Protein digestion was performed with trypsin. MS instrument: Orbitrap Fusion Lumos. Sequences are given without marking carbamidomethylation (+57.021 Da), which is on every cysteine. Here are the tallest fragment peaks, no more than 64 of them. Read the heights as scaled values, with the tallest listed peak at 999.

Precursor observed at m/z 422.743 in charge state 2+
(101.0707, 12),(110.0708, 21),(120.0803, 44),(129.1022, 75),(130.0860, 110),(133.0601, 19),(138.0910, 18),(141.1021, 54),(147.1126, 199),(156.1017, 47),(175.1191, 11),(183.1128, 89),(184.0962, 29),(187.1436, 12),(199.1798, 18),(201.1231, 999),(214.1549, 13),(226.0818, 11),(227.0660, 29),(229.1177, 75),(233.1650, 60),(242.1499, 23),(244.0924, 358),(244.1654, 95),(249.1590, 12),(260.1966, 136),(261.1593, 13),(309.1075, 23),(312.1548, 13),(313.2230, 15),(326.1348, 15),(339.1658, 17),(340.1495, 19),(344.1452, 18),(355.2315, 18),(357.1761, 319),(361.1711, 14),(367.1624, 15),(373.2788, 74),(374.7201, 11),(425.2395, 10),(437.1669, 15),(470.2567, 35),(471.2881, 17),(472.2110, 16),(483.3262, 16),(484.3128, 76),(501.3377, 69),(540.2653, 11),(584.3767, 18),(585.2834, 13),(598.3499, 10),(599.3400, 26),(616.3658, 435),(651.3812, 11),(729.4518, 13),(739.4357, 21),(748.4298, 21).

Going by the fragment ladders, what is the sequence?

In neutral form, the 2+ precursor at m/z 422.743 has a mass of 843.471 Da.

y ladder as read from the C-terminus, with water plus a proton (19.018) as the base:
y1 147.1126: +128.0948 = K
y2 260.1966: +113.0840 = L/I
y3 373.2788: +113.0822 = L/I
y4 501.3377: +128.0589 = Q
y5 616.3658: +115.0281 = D
y6 729.4518: +113.0860 = L/I
The last y ion falls 115.03 short of MH+, which corresponds to D

b ions read from the N-terminal end; the starting point is a proton (1.007):
b2 229.1177: +228.1104 = a gap that fits D + L/I, or E + V, or M + P (order open)
b3 344.1452: +115.0275 = D
b5 585.2834: +241.1382 = a gap that fits L/I + Q (order open)
From the last b ion to the whole peptide (MH+, less water): 241.18 = a gap that fits K + L/I (order open)

DLDQLIK matches; calculated mass 843.470 Da. Caveat: nothing in these steps tells L from I.

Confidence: almost certain
Assigned peaks: 147.1126 -> y1 +K, 260.1966 -> y2 +I, 373.2788 -> y3 +L, 501.3377 -> y4 +Q, 616.3658 -> y5 +D, 729.4518 -> y6 +L, 229.1177 -> b2 +DL, 344.1452 -> b3 +D, 585.2834 -> b5 +QL, 129.1022 -> y1-H2O, 130.0860 -> y1-NH3, 483.3262 -> y4-H2O, 484.3128 -> y4-NH3, 598.3499 -> y5-H2O, 599.3400 -> y5-NH3, 326.1348 -> b3-H2O, 201.1231 -> a2, 214.1549 -> int. QL-CO, 242.1499 -> int. QL, 244.0924 -> int. DQ, 355.2315 -> int. QLI, 357.1761 -> int. LDQ, 470.2567 -> int. LDQL, 101.0707 -> immonium Q